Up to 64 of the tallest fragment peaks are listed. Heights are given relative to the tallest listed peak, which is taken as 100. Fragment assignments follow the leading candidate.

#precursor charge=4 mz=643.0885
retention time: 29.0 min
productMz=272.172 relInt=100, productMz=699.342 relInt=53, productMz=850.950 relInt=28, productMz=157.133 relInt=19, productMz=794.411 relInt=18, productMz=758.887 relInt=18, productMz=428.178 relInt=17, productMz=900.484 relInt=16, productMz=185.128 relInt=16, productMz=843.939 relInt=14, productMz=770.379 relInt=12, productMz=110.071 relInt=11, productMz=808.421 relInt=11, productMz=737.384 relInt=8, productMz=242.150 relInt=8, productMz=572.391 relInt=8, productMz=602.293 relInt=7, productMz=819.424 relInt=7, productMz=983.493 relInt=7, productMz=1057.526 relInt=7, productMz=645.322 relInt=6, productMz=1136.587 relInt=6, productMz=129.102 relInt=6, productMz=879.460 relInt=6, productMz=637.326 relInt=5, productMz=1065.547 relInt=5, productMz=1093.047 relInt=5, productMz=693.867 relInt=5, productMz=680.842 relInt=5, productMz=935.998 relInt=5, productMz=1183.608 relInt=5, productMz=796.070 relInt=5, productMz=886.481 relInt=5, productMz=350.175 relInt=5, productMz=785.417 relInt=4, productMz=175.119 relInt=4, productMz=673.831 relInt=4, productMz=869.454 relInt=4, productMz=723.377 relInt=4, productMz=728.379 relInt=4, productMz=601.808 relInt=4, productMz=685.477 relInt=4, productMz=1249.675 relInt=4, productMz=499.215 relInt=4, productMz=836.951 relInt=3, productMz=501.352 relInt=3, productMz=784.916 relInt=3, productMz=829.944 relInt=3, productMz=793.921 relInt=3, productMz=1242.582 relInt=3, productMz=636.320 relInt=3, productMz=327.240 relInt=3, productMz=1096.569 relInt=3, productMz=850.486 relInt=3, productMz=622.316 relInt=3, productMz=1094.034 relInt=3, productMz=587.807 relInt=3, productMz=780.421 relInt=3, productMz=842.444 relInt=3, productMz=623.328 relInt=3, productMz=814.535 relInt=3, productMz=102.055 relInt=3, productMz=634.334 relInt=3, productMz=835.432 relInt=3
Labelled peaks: 110.071: imm(H), 157.133: a2, 175.119: y1, 185.128: b2, 242.150: b3, 272.172: y2, 350.175: y6^2, 428.178: int(PSQD), 602.293: y5, 693.867: b13^2, 699.342: y6, 728.379: b21^3, 737.384: b14^2, 770.379: y7, 784.916: b15-18^2, 785.417: b15-18^2 13C, 793.921: b15^2, 819.424: y23^3, 842.444: b9-17, 850.950: b16^2, 869.454: y8, 900.484: b17^2, 935.998: b18^2, 983.493: y9, 1096.569: y10, 1136.587: b11, 1183.608: y11, 1249.675: b12
Sequence: IAGLFSGRGYNIHSLNVAPSQDPR
Match confidence: 99%
Mods: none
Theoretical neutral mass: 2568.3197 Da
Mass error: +2.0 ppm
Organism: Akkermansia muciniphila

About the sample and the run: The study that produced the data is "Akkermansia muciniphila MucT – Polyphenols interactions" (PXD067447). The sample is from Akkermansia muciniphila ATCC BAA-835. The digest was prepared with trypsin. Mass spectrometer: Orbitrap Exploris 480. Fragmentation method: HCD.